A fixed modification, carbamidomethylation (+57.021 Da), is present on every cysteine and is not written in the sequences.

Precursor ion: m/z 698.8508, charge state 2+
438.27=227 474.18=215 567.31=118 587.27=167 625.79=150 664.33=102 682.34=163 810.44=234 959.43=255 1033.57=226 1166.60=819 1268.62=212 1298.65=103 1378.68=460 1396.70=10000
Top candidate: TEDQLKDEYKK
Chance of being right: 0.99
Next best: nothing close
Molecular formula: C60H97N15O23
Explained intensity: 94%
Protein match: Trigger factor (tig, B8GX17)
Protein positions: 341-351
Neutral mass: 1395.687 Da
Order not shown by the fragments: T1-E2, D3-Q4, Y9-K10
Interpreted peaks:
438.27 → y3
474.18 → b4
567.31 → y4
587.27 → b5
625.79 → b10^2
664.33 → y5-H2O
682.34 → y5
810.44 → y6
959.43 → b8
1033.57 → y8-H2O
1166.60 → y9
1396.70 → prec

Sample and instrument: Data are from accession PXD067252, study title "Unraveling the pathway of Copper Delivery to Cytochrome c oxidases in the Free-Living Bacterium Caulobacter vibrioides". The sample under study is from Caulobacter vibrioides NA1000. Sample conditions: strain: NA1000; material: whole cells. Protease used: trypsin. Data acquired on timsTOF Pro.